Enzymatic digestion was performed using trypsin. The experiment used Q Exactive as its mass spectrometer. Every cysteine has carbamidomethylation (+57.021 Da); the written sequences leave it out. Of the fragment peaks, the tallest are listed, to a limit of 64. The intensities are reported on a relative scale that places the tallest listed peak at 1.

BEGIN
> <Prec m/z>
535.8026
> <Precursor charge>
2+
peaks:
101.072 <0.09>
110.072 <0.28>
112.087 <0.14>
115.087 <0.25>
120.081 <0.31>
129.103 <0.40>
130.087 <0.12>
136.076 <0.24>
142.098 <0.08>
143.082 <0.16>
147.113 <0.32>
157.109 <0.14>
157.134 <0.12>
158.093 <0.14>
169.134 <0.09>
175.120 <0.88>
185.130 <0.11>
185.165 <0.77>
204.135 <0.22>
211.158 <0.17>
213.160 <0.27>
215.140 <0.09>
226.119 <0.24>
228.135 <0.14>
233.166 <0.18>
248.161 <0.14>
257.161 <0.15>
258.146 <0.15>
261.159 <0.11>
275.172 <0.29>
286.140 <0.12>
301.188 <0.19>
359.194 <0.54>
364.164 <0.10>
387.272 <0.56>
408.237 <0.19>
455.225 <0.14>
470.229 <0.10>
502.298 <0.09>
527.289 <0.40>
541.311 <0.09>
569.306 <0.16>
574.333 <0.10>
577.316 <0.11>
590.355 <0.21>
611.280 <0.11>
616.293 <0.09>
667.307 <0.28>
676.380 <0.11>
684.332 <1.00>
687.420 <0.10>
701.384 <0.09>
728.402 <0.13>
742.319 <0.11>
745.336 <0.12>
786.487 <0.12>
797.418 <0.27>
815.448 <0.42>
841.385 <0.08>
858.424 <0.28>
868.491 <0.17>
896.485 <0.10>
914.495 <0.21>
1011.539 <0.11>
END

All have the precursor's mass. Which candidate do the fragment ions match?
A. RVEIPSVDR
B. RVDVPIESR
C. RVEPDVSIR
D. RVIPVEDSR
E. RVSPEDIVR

RVSPEDIVR, labeled E.

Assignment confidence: near certain
Peaks accounted for:
y1	175.120
y3	387.272
y4	502.298
y6	728.402
y8	914.495
b5	569.306
b6	684.332
b7	797.418
b8	896.485
y1-H2O	157.109
y1-NH3	158.093
y2-NH3	257.161
b6-NH3	667.307
a5	541.311
a8	868.491
p-NH3++	527.289
immonium R-NH3	112.087